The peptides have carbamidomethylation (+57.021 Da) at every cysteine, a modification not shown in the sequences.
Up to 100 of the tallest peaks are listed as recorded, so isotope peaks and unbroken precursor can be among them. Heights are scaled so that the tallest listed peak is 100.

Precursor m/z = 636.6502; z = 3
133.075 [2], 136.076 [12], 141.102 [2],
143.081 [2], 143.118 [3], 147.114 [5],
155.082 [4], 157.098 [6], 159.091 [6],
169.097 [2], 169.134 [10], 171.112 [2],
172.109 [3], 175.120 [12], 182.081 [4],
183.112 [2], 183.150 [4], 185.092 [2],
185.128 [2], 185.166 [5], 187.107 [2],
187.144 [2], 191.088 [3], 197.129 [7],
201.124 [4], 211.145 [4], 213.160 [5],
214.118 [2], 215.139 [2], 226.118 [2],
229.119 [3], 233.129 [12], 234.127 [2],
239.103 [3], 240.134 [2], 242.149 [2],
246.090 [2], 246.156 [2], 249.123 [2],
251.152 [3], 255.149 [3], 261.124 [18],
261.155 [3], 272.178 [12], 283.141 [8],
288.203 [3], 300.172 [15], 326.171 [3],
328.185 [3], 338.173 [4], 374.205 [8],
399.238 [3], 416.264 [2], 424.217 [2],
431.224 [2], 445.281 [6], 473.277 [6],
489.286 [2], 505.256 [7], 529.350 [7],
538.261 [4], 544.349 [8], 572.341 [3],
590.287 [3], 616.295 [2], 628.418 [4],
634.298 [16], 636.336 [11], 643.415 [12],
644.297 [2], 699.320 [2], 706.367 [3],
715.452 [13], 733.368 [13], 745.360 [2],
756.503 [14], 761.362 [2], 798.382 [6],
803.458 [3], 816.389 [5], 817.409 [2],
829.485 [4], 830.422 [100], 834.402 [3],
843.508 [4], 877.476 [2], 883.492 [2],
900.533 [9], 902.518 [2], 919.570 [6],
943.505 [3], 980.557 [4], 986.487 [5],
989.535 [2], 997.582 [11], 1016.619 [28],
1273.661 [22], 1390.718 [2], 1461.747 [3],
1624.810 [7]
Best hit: TTVCTSLAMIPVECVAR
Conf.: 0.98
Runners-up: none found
Modified residues: only the fixed ones | Monoisotopic mass: 1906.9315 Da | Error: -1.4 ppm | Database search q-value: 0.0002 | Source protein: Phosphoribosylaminoimidazole-succinocarboxamide synthase (purC, A0ABY3Z2Z7) | Taxon: Streptomyces rimosus | Observed mass: 1906.929 Da | Residues the ladder does not order: T1-A8, C14-V15
Peak labels: {"175.120": "y1", "185.092": "b2-H2O", "246.156": "y2", "326.171": "internal PVE", "505.256": "y4", "616.295": "y5-H2O", "634.298": "y5", "733.368": "y6", "745.360": "b7-H2O", "816.389": "b8-H2O", "830.422": "y7", "834.402": "b8", "943.505": "y8"}

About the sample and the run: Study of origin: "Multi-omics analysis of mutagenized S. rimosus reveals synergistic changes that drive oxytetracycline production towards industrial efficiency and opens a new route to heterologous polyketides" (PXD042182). Biological source: Streptomyces rimosus subsp. rimosus. The sample: material: cells. Enzymatic digestion was performed using trypsin. MS instrument: Q Exactive HF. Processing: isotope clusters collapsed and converted to charge 1; other peaks left as measured.